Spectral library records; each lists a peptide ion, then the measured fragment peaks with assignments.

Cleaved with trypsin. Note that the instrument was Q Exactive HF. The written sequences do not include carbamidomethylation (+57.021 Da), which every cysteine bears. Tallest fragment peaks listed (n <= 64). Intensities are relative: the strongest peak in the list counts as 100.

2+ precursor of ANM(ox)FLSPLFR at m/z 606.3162
84.081  13
86.097  100 <Imm-L/I>
101.071  6
120.081  32 <Imm-F>
129.102  22
136.076  24
143.118  6
147.113  11
175.119  10 <y1>
185.165  4
186.087  9 <b2>
199.181  6
201.123  7 <internal LS>
227.175  4
239.095  4
249.160  3
262.085  3 <internal NM(ox)>
267.116  3 <internal M(ox)F-CO>
272.172  4
277.155  2
295.112  1 <internal M(ox)F>
316.097  5 <b3-NH3>
322.187  2 <y2>
333.123  8 <b3>
361.203  3
371.171  5
408.194  2 <internal M(ox)FL>
435.170  3
480.191  2 <b4>
515.296  2 <y4-NH3>
532.325  12 <y4>
537.279  1
565.805  3
574.315  2 <precursor-CH4SO++>
589.344  1
619.356  21 <y5>
650.361  3
697.353  1
732.440  16 <y6>
755.476  6
781.373  2
810.434  1
879.509  13 <y7>
962.542  1 <y8-CH4SO>
Assignment confidence: 0.99

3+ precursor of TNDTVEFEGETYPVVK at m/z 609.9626
129.102  54 <y1-H2O>
136.076  72 <Imm-Y>
143.118  14
147.113  38 <y1>
157.134  21
171.113  18
173.128  30 <y3++>
185.165  22
197.128  22
201.123  27
215.139  19
233.165  13
237.123  12
239.095  23
246.181  18 <y2>
249.123  13
267.149  15
276.134  3
277.118  13
285.010  12
295.144  6
296.197  9 <internal PVV>
299.062  21
313.114  8 <b3-H2O>
330.166  3 <internal TVE>
331.125  11 <b3>
355.070  100
360.192  3 <internal YPV>
367.198  7
373.081  3
397.135  3
412.182  3
414.163  8 <b4-H2O>
418.995  7
432.173  7 <b4>
442.303  48 <y4>
448.204  3
455.215  3
513.232  6 <b5-H2O>
531.242  7 <b5>
544.208  3
557.377  3
605.367  14 <y5>
642.270  3 <b6-H2O>
658.341  12
659.344  16
673.345  3
706.412  17 <y6>
713.417  6
715.368  7
739.435  3
801.499  3
814.408  3
815.437  11
821.406  3
823.410  8
850.449  12
874.470  6 <y8-H2O>
892.478  24 <y8>
922.426  8
1003.503  3 <y9-H2O>
1022.526  3
1064.561  7
1118.598  3
Assignment confidence: 0.99

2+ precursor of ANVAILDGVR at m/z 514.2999
72.081  44 <Imm-V>
84.081  20
86.097  100 <Imm-L/I>
102.055  9
120.081  35
129.102  29
136.076  29
143.118  9
147.113  13
169.061  8 <b2-NH3>
175.119  12 <y1>
185.165  5
186.087  43 <b2>
199.180  6
215.139  6
235.108  2
240.134  4
243.134  3
249.159  3
257.160  2 <a3>
272.172  1
285.155  13 <b3>
288.203  1
311.170  4
331.208  16 <y3>
339.166  4 <b4-NH3>
356.193  3 <b4>
446.237  3 <y4>
472.289  2
559.319  13 <y5>
672.403  11 <y6>
743.440  18 <y7>
842.508  5 <y8>
Assignment confidence: 0.99

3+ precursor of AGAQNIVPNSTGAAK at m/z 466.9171
101.071  14 <a2>
102.055  16
110.071  9
117.102  9
120.081  20
129.102  100 <y1-H2O>
136.076  100
143.118  9
147.113  35 <y1>
157.133  11
173.128  9
175.119  12
185.165  8
200.139  11 <y2-H2O>
201.123  13 <y2-NH3>
212.103  9
215.139  9
218.150  11 <y2>
226.119  8
228.134  14
233.092  6
242.186  5
244.129  5
251.102  8
255.637  6
261.156  15
264.150  15
279.097  7
289.187  4 <y3>
297.119  4
328.162  4 <b4>
341.146  4
345.177  5
346.209  5 <y4>
360.224  10
364.682  4 <y8-NH3++>
373.195  21 <y8++>
409.222  4
425.178  7 <b5-NH3>
431.261  8
434.712  4
442.204  16 <b5>
447.256  4 <y5>
450.198  4
476.261  5
507.292  5
510.265  5
527.293  4 <y11-H2O++>
534.289  10 <y6>
538.263  12 <b6-NH3>
555.289  22 <b6>
642.381  7
648.329  8 <y7>
654.322  6
688.339  5
689.344  11
705.353  7
706.379  10
727.372  4 <y8-H2O>
728.355  4 <y8-NH3>
745.383  45 <y8>
769.353  10
806.383  4
834.436  4
Assignment confidence: 0.99